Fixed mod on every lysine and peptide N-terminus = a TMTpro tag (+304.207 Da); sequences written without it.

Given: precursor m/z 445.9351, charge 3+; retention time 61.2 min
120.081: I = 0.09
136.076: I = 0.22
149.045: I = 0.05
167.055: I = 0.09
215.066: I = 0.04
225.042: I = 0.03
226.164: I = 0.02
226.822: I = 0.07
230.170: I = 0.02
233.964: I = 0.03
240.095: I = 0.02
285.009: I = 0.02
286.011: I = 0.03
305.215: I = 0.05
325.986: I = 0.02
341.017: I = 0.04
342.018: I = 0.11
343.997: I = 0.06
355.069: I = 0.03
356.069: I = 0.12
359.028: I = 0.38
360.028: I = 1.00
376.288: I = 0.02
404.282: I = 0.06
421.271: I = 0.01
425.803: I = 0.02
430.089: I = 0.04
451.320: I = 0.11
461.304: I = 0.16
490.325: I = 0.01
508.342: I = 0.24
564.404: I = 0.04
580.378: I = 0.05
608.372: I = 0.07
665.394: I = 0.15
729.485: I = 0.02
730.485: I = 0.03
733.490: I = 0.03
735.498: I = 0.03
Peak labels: 451.320 -> y1 +K; 226.164 -> y1++; 508.342 -> y2 +G; 404.282 -> b1 +V; 461.304 -> b2 +G; 608.372 -> b3 +F; 665.394 -> b4 +G; 376.288 -> a1; 580.378 -> a3; 120.081 -> immonium F; 136.076 -> immonium Y; 305.215 -> whole tag
Proposed sequence: VGFGYGK (prob. 99%)
Mods: only the fixed ones | Formula: C51[13C]14H100N10[15N]4O15 | Monoisotopic mass: 1334.7844 Da | Precursor mass error: -0.7 ppm | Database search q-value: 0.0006 | Measured neutral mass: 1334.783 Da

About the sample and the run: Proteins were proteolysed with trypsin. For these measurements the instrument was Orbitrap Fusion Lumos.